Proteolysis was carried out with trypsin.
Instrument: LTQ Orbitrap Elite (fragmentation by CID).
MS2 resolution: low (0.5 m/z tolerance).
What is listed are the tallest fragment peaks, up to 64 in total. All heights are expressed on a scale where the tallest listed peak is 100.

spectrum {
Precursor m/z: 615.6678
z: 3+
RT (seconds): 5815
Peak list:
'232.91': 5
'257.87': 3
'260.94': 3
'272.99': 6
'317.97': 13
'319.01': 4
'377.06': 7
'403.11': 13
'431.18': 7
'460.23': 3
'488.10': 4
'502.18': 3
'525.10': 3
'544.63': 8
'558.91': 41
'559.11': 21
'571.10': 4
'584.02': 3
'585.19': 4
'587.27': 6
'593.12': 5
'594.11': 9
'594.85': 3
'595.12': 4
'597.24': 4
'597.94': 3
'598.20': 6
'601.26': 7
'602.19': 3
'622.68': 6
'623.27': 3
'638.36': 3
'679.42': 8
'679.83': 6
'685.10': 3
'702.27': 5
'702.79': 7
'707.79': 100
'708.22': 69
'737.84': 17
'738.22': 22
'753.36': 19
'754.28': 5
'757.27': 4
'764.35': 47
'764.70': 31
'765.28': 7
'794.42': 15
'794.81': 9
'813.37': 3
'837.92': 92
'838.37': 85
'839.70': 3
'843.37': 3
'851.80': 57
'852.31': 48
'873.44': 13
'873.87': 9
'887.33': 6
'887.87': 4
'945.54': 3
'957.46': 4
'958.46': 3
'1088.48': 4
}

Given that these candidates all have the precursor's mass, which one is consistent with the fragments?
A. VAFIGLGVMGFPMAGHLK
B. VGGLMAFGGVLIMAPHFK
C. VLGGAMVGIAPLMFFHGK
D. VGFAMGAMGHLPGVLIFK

VAFIGLGVMGFPMAGHLK, choice A. The b and y ion matches total 19 for A, 4 for B, 4 for C and 4 for D.

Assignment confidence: 99%
Fragment ions:
317.97 → b(3)
403.11 → a(4)
431.18 → b(4)
488.10 → b(5)
525.10 → y(5)
544.63 → y(10)++
558.91 → y(16)+++
594.11 → y(11)++
601.26 → b(6)
602.19 → b(6) isotope
679.42 → y(13)++
707.79 → y(14)++
753.36 → y(7)
754.28 → y(7) isotope
757.27 → b(8)
764.35 → y(15)++
837.92 → y(16)++
873.44 → y(17)++
945.54 → b(10)
957.46 → y(9)
1088.48 → y(10)